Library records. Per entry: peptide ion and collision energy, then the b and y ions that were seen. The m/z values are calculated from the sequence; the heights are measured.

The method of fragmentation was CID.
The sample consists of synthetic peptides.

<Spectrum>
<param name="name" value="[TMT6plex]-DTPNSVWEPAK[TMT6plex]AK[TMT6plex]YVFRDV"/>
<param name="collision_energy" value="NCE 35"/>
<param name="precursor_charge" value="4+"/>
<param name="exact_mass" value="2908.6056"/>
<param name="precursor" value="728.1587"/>
<Mz>345.1971 399.7109 446.2448 528.6606 536.2827 552.3397 578.3398 584.6906 613.8584 635.3511 657.3405 689.7313 704.7401 744.3726 751.7647 759.0945 789.7791 792.1173 792.4873 798.4145 822.1299 828.0059 841.1401 842.4590 843.4410 855.8125 876.5323 877.9775 941.0535 1029.5203 1034.0933 1083.6274 1127.1434 1155.6724 1158.5629 1184.1649 1226.7095 1232.6913</Mz>
<relInt>0.05 0.02 0.10 0.02 0.02 0.14 0.01 0.73 0.03 0.03 0.13 0.17 0.07 0.14 0.04 0.04 0.02 0.05 0.03 0.09 0.08 0.11 0.04 0.04 0.26 0.08 1.00 0.06 0.25 0.06 0.60 0.03 0.03 0.01 0.12 0.01 0.01 0.01</relInt>
<ion>"b1" "y6++" "b2" "y9+++" "y4" "y10+++" "y7++" "y11+++" "y8++" "y5" "b4" "y13+++" "b13+++" "b5" "y15+++" "b14+++" "y16+++" "b15+++" "y9++" "y6" "y17+++" "y10++" "b16+++" "b11++" "b6" "y18+++" "y11++" "b12++" "y12++" "b7" "y13++" "y14++" "y15++" "y7" "b8" "y16++" "y8" "y17++"</ion>
</Spectrum>

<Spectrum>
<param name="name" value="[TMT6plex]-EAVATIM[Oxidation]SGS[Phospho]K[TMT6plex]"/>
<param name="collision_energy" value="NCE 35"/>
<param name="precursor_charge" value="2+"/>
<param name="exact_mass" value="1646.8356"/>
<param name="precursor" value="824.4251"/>
<Mz>359.2128 376.2757 417.6851 430.2499 474.2272 524.7510 529.3184 543.2741 560.2695 600.3555 609.8038 645.3223 687.3276 701.4031 814.4872 834.3630 947.4470 961.5226 1048.4948 1105.5760 1119.5319 1218.6002 1272.5745 1289.6373</Mz>
<relInt>0.34 0.77 0.02 0.35 0.03 0.10 0.73 0.06 0.05 0.52 0.07 0.25 0.27 0.48 1.00 0.07 0.16 0.28 0.41 0.10 0.26 0.13 0.12 0.10</relInt>
<ion>"b1" "y1" "y5++" "b2" "y6++" "y7++" "b3" "y2" "y8++" "b4" "y9++" "y10++" "y4" "b5" "b6" "y5" "y6" "b7" "y7" "b9" "y8" "y9" "b10" "y10"</ion>
</Spectrum>

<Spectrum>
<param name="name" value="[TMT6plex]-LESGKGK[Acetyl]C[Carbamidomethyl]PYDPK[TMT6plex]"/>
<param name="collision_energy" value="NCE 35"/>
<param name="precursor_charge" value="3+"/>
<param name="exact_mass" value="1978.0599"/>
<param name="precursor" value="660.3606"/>
<Mz>237.1679 376.2757 401.2370 424.7394 472.2969 473.3285 486.2898 504.7547 559.3289 566.3051 588.3555 589.8075 614.8315 616.3503 618.3182 682.3657 696.3632 744.4453 751.4188 753.8766 801.4668 802.4030 818.9138 848.4716 971.5723 1008.5022 1131.6029</Mz>
<relInt>0.01 0.21 0.02 0.18 0.10 1.00 0.10 0.27 0.03 0.26 0.22 0.13 0.05 0.10 0.06 0.03 0.18 0.15 0.06 0.69 0.06 0.05 0.04 0.56 0.19 0.14 0.17</relInt>
<ion>"y2++" "y1" "b6++" "y5++" "b2" "y2" "b7++" "y6++" "b3" "b8++" "y3" "y7++" "b9++" "b4" "y8++" "y9++" "b10++" "b5" "y4" "b11++" "b6" "b12++" "y12++" "y5" "b7" "y6" "b8"</ion>
</Spectrum>